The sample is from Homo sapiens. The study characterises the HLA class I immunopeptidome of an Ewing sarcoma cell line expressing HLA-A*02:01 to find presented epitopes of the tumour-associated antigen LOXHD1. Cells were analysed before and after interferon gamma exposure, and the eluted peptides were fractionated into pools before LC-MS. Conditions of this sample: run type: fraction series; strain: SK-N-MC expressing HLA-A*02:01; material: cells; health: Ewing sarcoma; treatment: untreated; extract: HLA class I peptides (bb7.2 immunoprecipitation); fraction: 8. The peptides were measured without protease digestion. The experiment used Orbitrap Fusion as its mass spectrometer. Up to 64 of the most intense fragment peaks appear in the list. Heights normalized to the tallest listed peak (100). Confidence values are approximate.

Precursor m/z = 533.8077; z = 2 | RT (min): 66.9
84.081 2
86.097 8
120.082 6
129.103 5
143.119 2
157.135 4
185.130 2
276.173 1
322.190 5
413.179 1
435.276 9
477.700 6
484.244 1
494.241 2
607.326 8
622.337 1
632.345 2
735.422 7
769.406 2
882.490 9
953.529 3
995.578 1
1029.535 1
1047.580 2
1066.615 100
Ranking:
1. ALFKGDFRI, 99%
Mods: none
Molecular formula: C51H79N13O12
Error: +3.5 ppm
Share of listed intensity explained: 83%
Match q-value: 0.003
What each peak is:
84.081 2 immonium K-NH3
86.097 8 immonium L/I
120.082 6 immonium F
129.103 5 unassigned
143.119 2 unassigned
157.135 4 a2
185.130 2 b2
276.173 1 unassigned
322.190 5 unassigned
413.179 1 unassigned
435.276 9 y3
477.700 6 unassigned
484.244 1 unassigned
494.241 2 unassigned
607.326 8 y5
622.337 1 unassigned
632.345 2 b6
735.422 7 y6
769.406 2 unassigned
882.490 9 y7
953.529 3 unassigned
995.578 1 y8
1029.535 1 unassigned
1047.580 2 unassigned
1066.615 100 prec